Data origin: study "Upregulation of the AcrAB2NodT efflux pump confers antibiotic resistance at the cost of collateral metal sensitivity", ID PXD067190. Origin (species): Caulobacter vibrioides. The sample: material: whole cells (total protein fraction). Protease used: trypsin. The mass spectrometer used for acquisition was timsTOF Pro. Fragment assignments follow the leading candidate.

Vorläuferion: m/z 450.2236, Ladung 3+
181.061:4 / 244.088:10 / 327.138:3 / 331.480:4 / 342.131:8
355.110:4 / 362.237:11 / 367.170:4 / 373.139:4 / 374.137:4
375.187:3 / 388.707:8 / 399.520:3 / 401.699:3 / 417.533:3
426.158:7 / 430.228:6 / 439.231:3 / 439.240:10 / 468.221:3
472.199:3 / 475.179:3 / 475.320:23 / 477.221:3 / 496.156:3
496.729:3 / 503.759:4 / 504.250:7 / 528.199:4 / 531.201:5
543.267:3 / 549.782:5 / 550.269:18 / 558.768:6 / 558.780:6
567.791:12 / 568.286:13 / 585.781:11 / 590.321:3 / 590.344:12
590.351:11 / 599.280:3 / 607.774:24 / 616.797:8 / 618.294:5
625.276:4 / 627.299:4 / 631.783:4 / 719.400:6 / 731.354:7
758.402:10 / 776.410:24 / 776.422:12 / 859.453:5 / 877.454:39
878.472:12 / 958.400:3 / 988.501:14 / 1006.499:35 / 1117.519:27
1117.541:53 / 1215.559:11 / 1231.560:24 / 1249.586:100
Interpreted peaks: 362.237 (y3 +SKK) | 475.320 (y4 +L) | 590.351 (y5 +D) | 719.400 (y6 +E) | 776.410 (y7 +G) | 388.707 (y7++) | 877.454 (y8 +T) | 439.231 (y8++) | 1006.499 (y9 +E) | 503.759 (y9++) | 567.791 (y10++ +Q) | 1249.586 (y11 +D) | 472.199 (b4) | 758.402 (y7-H2O) | 859.453 (y8-H2O) | 430.228 (y8-H2O++) | 988.501 (y9-H2O) | 1117.541 (y10-NH3) | 558.780 (y10-H2O++) | 1231.560 (y11-H2O)
Best match: VDQETGEDLSKK (0.99)
Formula: C55H93N15O24
Intensity explained: 57%
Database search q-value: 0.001
Protein match: Polyribonucleotide nucleotidyltransferase (pnp, Q9AC32)
Measured neutral mass: 1347.649 Da
Cleavage: one end was not made by the enzyme
Order taken from the database: S10-K12